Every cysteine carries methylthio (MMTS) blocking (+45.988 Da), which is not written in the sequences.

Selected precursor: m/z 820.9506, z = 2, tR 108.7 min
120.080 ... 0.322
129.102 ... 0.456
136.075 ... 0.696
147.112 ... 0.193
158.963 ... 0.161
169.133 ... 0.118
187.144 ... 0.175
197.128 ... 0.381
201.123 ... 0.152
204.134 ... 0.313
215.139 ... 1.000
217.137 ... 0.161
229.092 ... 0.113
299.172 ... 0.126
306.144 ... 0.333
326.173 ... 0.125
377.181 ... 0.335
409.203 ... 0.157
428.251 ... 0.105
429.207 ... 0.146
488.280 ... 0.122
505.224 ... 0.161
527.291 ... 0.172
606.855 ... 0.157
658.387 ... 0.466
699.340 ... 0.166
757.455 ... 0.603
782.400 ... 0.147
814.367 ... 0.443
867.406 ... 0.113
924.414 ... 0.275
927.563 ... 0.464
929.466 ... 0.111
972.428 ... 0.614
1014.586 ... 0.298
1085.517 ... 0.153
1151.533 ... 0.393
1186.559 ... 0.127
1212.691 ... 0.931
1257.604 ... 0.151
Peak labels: 147.112 [y1 +K] | 204.134 [y2 +G] | 488.280 [y5 +ANV] | 658.387 [y7 +GL] | 757.455 [y8 +V] | 927.563 [y10 +GI] | 1014.586 [y11 +S] | 1212.691 [y13 +PT] | 606.855 [y13++] | 201.123 [b2 +IS] | 429.207 [b4 +NN] | 129.102 [y1-H2O] | 299.172 [int. LAN]
Likeliest peptide: ISNNPTSGIVGLANVGK (very strong, 99%)
Mods: none
Chemical formula: C70H121N21O24
Precursor error: -1.6 ppm
Cleavages seen: 9 of 16
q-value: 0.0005
Protein match: Obg-like ATPase homolog (YLF2, P38746)
Position in protein: 13-29

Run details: Sample source (organism): Saccharomyces cerevisiae. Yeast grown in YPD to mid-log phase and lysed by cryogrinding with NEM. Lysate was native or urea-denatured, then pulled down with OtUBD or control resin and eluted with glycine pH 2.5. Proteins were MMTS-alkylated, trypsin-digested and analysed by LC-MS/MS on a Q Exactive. Recorded for this sample: material: whole cell lysate, affinity pulldown eluate; medium: YPD; time: mid-exponential phase. The digesting enzyme was trypsin. The mass spectrometer used for acquisition was Q Exactive.